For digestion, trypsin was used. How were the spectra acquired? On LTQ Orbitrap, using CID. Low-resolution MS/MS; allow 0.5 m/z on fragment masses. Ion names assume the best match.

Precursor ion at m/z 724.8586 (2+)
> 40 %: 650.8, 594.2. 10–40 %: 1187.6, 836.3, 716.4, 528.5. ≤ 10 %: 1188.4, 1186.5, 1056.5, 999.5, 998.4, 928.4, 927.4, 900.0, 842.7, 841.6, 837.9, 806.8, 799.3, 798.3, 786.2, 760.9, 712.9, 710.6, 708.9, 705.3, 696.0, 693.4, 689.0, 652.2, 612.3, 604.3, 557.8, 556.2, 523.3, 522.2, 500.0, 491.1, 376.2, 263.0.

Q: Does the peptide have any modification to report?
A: The answer is yes: a TMT 6/10/11-plex tag on the N-terminus.

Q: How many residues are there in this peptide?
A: Peptide length = 11 residues.

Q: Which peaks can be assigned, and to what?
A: 594.2 is b4-H2O, 798.3 is b5, 263.0 is y2, 927.4 is b6, 1186.5 is b9, 612.3 is b4, 523.3 is b3-H2O, 522.2 is y5, 998.4 is b7

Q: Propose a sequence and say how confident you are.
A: [+229.1629]-DPVAWEAGMLM
Certainty: very high